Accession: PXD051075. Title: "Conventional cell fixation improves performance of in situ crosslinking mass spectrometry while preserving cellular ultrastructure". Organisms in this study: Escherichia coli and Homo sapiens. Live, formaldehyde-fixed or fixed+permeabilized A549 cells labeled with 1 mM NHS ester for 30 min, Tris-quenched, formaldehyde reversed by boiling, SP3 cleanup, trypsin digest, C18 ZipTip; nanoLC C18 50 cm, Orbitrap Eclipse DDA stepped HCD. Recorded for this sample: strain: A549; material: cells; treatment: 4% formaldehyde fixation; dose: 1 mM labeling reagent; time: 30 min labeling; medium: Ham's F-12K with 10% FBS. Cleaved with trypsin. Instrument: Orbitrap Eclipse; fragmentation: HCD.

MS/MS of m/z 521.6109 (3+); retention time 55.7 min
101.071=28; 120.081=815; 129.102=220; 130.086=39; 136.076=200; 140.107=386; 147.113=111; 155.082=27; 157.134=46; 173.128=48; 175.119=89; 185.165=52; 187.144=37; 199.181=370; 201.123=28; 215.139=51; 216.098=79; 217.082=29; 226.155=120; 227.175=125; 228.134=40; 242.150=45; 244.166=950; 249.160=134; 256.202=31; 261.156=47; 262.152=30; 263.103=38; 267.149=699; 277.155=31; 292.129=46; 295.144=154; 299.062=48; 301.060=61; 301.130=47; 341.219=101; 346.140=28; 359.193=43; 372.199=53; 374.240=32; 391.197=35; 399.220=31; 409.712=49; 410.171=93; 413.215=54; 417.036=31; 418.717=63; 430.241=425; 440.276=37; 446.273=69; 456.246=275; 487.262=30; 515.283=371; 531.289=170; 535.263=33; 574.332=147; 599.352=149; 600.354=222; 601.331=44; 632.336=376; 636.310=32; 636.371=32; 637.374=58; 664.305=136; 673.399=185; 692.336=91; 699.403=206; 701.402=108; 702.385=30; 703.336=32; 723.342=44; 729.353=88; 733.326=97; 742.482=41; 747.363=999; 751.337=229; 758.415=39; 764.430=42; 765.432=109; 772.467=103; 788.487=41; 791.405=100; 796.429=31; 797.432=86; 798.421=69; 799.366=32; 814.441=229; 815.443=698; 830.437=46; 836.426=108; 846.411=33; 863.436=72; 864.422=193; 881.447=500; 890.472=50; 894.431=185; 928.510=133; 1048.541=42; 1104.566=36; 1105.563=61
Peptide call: SQRYESLK(+56.03)GVDPK, fairly confident
Modifications: propionylation on K8; Formula: C68H111N19O23; Calculated monoisotopic mass: 1561.8100 Da; Mass error: +0.5 ppm; Intensity explained: 28%; Cleavages seen: 11 of 12; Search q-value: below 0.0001; Neutral mass: 1561.811 Da
Peaks accounted for:
- 147.11: y1
- 244.17: y2
- 359.19: y3
- 515.28: y5
- 699.40: y6
- 216.10: b2
- 372.20: b3
- 535.26: b4
- 664.31: b5
- 751.34: b6
- 864.42: b7
- 1048.54: b8
- 1105.56: b9
- 129.10: y1-H2O
- 130.09: y1-NH3
- 226.16: y2-H2O
- 733.33: b6-H2O
- 846.41: b7-H2O
- 636.31: a5
- 723.34: a6
- 836.43: a7
- 341.22: int(K(+56.03)GV)
- 456.25: int(K(+56.03)GVD)
- 101.07: imm. Q
- 136.08: imm. Y